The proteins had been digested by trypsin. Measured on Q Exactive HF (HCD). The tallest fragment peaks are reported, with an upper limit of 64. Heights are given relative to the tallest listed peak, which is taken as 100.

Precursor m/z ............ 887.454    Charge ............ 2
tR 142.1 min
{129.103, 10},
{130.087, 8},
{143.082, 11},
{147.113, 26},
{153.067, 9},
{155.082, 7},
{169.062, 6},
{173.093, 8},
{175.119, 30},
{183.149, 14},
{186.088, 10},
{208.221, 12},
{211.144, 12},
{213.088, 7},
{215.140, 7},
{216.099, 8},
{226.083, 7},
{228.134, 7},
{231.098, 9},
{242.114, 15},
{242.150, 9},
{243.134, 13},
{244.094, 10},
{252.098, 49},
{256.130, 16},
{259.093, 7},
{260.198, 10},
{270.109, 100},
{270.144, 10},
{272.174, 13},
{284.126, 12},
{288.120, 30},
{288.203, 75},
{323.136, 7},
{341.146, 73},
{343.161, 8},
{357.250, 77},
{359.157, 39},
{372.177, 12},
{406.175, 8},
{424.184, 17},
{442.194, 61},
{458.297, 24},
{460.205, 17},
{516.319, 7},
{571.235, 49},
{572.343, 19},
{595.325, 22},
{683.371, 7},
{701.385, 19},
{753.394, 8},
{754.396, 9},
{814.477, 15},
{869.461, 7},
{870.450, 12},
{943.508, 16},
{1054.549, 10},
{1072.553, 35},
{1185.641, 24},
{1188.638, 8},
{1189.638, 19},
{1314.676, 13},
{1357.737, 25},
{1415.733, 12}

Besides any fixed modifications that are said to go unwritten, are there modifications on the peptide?
Yes, it carries acetylation on the N-terminus.

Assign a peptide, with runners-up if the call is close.
[Acetyl]-GSTATEIEELENTPLK (0.99)

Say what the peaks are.
129.103 is y1-H2O, 130.087 is y1-NH3, 147.113 is y1, 155.082 is int(TA-H2O), 169.062 is b2-H2O, 173.093 is int(TA), 183.149 is int(PL-CO), 211.144 is int(PL), 213.088 is int(TE-H2O), 215.140 is int(EI-CO), 216.099 is int(NT), 226.083 is int(EN-H2O), 231.098 is int(TE), 243.134 is int(EI), 244.094 is int(EN), 259.093 is int(EE), 260.198 is y2, 270.109 is b3-H2O, 288.120 is b3, 341.146 is b4-H2O, 357.250 is y3, 359.157 is b4, 372.177 is int(EIE), 442.194 is b5-H2O, 458.297 is y4, 460.205 is b5, 571.235 is b6-H2O, 572.343 is y5, 683.371 is y6-H2O, 701.385 is y6, 814.477 is y7, 943.508 is y8, 1054.549 is y9-H2O, 1072.553 is y9, 1185.641 is y10, 1314.676 is y11, 1415.733 is y12

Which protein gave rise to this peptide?
Phosphodiesterase (PDE1A, A0ABI7ZAR6), residues 2 to 17.

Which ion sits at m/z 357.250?
The peak at m/z 357.250 belongs to y3, i.e. the last 3 residues (PLK), charge 1+.

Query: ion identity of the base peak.
The m/z 270.109 peak is b3-H2O, meaning the first 3 residues (GST), charge 1+ after loss of water.

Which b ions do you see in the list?
b3, b4 and b5.